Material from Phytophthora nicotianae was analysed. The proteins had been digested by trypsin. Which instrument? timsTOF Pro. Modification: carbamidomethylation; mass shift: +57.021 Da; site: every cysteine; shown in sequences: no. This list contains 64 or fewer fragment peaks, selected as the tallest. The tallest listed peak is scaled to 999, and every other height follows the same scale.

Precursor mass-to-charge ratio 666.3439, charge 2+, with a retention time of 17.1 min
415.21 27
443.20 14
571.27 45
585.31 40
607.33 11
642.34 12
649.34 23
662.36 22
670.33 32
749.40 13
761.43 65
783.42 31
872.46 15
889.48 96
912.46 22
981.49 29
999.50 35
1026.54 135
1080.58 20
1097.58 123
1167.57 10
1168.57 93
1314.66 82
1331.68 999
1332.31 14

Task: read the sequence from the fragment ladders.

The neutral mass is 1330.673 Da for the 2+ precursor at m/z 666.3439.

y series read C-terminus first; origin at water plus a proton (19.018):
y? 662.36: +643.34 = an open gap
y? 761.43: +99.07 = V
y? 889.48: +128.05 = Q
y? 1026.54: +137.06 = H
y? 1097.58: +71.04 = A
How far from the last y ion to MH+? 234.10 = a gap (could be A + Y, or F + S, or H + P, in either order)

b series, reading in from the N-terminus, initial value a proton (1.007):
b? 443.20: +442.19 = an open gap
b? 571.27: +128.07 = Q
b? 670.33: +99.06 = V
b? 783.42: +113.09 = L/I
b? 912.46: +129.04 = E
b? 999.50: +87.04 = S
Whole peptide (MH+, less water) minus the last b ion: 314.17 = a gap (could be K + W, in either order)

These singly charged ions give only part of the sequence: [234.10]AHQVLES[314.17]. Each L may be isoleucine.

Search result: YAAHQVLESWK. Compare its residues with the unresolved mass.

YA weighs 234.100, for the gap of 234.10.
WK weighs 314.174, for the gap of 314.17.
Peptide mass: 1330.667 Da (calculated).

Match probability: 99%
Explained peaks: 1331.68 -> parent+, 1026.54 -> y8+, 1097.58 -> y9+, 889.48 -> y7+, 761.43 -> y6+, 571.27 -> b5+, 999.50 -> b9+, 670.33 -> b6+, 783.42 -> b7+, 981.49 -> b9-H2O+, 415.21 -> a4+, 662.36 -> y5+, 912.46 -> b8+, 872.46 -> y7-NH3+, 443.20 -> b4+, 642.34 -> a6+, 1167.57 -> b10-H2O+